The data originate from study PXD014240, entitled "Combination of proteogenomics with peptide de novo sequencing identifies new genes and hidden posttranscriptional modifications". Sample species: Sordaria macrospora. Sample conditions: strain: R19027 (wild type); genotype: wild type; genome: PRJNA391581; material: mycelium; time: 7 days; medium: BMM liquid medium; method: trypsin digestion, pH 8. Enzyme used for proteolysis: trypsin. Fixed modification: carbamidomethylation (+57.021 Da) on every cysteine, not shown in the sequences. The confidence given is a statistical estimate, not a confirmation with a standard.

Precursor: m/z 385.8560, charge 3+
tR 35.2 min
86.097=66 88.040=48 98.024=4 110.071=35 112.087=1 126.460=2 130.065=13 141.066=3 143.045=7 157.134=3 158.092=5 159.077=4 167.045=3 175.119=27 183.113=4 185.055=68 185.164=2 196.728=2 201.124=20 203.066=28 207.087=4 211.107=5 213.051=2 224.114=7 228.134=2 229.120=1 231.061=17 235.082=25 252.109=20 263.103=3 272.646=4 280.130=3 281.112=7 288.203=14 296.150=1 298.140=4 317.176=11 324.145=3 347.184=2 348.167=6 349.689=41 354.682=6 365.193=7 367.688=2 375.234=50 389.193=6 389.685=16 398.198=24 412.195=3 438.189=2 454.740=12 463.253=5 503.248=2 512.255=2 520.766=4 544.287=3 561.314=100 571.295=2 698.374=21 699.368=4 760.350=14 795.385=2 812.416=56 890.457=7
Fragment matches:
m/z 175.119: y1+
m/z 288.203: y2+
m/z 375.234: y3+
m/z 561.314: y4+
m/z 698.374: y5+
m/z 349.689: y5++
m/z 812.416: y6+
m/z 463.253: y7++
m/z 520.766: y8++
m/z 231.061: b2+
m/z 158.092: y1-NH3+
m/z 544.287: y4-NH3+
m/z 272.646: y4-NH3++
m/z 795.385: y6-NH3+
m/z 398.198: y6-NH3++
m/z 454.740: y7-NH3++
m/z 512.255: y8-NH3++
m/z 213.051: b2-H2O+
m/z 88.040: a1+
m/z 203.066: a2+
m/z 183.113: internal SL-H2O
m/z 201.124: internal SL
m/z 224.114: internal NH-CO
m/z 228.134: internal IN
m/z 229.120: internal DI
m/z 252.109: internal NH
m/z 296.150: internal HW-CO
m/z 324.145: internal HW
m/z 365.193: internal INH
m/z 438.189: internal NHW
m/z 86.097: imm. L/I
m/z 110.071: imm. H
m/z 112.087: imm. R-NH3
What it could be:
1) DDINHWSLR 0.99
Modified residues: none
Calculated mass: 1154.5469 Da
Explained intensity: 72%
Backbone bonds with an ion: 8 of 8
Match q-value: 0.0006
Species: Sordaria macrospora
Measured neutral mass: 1154.546 Da
Termini: one end was not made by the enzyme